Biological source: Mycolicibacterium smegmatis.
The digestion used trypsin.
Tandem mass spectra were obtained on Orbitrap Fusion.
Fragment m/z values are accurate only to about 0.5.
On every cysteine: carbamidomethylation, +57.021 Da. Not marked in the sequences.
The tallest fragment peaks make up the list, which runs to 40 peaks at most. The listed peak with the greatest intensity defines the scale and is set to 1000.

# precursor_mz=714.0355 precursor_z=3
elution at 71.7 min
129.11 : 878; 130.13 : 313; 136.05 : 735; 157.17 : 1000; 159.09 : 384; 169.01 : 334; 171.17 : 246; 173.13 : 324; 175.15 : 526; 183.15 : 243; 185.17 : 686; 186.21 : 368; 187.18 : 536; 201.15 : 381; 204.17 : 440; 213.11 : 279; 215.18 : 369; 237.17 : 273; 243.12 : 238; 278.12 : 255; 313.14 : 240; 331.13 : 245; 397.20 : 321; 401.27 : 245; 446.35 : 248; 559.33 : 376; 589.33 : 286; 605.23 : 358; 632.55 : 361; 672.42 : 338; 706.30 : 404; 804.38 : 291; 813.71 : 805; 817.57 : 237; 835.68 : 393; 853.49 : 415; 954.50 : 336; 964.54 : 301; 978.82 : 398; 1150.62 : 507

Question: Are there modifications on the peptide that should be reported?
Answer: No modifications to list.

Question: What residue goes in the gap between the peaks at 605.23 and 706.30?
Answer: gap=101.07; residue=threonine (T); residue mass=101.05

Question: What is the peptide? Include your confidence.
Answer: ALTDNPALDKFTFTGSSAVGK
Est. probability: 0.99

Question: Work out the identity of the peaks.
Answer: y2 = 204.17, y7 = 605.23, y8 = 706.30, y9 = 853.49, y10 = 954.50, y16++ = 813.71, y19++ = 978.82, b2 = 185.17, b4 = 401.27, y1-H2O = 129.11, y16-H2O++ = 804.38, a2 = 157.17